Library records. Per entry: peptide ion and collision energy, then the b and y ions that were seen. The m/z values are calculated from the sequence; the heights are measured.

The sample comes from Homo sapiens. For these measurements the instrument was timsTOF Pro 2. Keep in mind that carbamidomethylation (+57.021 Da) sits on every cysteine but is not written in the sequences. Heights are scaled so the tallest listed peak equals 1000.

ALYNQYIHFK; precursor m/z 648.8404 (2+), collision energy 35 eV
294.181 = 300 (y_2);
431.240 = 1000 (y_3);
462.235 = 50 (b_4);
544.324 = 223 (y_4);
707.388 = 150 (y_5);
835.446 = 373 (y_6);
949.489 = 377 (y_7);
1112.552 = 50 (y_8)

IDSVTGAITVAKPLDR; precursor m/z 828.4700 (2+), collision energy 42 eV
229.118 = 161 (b_2);
290.146 = 70 (y_2);
316.150 = 665 (b_3);
415.219 = 196 (b_4);
500.283 = 1000 (y_4);
516.266 = 350 (b_5);
628.378 = 378 (y_5);
644.325 = 224 (b_7);
699.415 = 308 (y_6);
757.409 = 140 (b_8);
798.483 = 476 (y_7);
899.531 = 482 (y_8);
957.525 = 385 (b_10);
1012.615 = 566 (y_9);
1028.562 = 385 (b_11);
1083.652 = 273 (y_10);
1140.674 = 692 (y_11);
1156.657 = 70 (b_12);
1241.721 = 357 (y_12);
1427.822 = 371 (y_14)

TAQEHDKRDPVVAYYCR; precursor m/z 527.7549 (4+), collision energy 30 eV
301.151 = 455 (b_3);
335.150 = 585 (y_2);
416.195 = 642 (y_6^2);
498.213 = 821 (y_3);
514.255 = 398 (y_8^2);
541.255 = 187 (b_9^2);
567.252 = 642 (b_5);
589.781 = 268 (b_10^2);
639.315 = 390 (b_11^2);
649.819 = 301 (y_10^2);
661.276 = 1000 (y_4);
682.279 = 179 (b_6);
688.849 = 228 (b_12^2);
713.867 = 309 (y_11^2);
732.313 = 333 (y_5);
771.380 = 81 (y_12^2);
810.374 = 252 (b_7);
831.382 = 504 (y_6);
839.910 = 471 (y_13^2);
904.431 = 211 (y_14^2);
930.450 = 114 (y_7);
1027.503 = 195 (y_8);
1081.502 = 260 (b_9);
1178.555 = 447 (b_10)